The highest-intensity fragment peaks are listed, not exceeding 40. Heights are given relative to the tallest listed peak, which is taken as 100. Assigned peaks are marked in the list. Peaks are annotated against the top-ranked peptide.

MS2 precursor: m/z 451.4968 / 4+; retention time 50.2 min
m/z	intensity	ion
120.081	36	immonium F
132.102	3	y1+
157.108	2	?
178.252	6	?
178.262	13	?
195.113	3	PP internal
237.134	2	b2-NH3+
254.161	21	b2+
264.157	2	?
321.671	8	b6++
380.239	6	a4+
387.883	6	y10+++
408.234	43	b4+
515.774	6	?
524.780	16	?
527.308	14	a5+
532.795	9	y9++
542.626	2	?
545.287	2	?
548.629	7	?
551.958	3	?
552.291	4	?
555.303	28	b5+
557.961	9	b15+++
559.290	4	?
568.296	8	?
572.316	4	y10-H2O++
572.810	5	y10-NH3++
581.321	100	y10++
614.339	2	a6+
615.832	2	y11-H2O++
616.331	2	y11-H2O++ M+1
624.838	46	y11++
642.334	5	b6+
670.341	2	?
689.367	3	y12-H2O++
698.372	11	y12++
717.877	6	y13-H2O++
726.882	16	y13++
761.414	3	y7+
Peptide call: RPPGFSPFRSSRIGEI
Assignment confidence: high, 99%
PTMs: none; Molecular formula: C81H127N25O22; Share of listed intensity explained: 83%; Cleavages seen: 8 of 15; Protein: Kininogen-1 (KNG1, P01042); Organism: Homo sapiens; Measured neutral mass: 1801.958 Da

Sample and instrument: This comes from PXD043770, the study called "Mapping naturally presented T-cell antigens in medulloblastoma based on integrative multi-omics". The sample was sourced from Homo sapiens. Sample conditions: material: brain tumor tissue; clinical group: medulloblastoma; extract: HLA class II immunoprecipitation (Tü39 and L243). The analysis was done without digesting the sample with a protease. The measurements used Orbitrap Fusion Lumos as the mass spectrometer and HCD for fragmentation.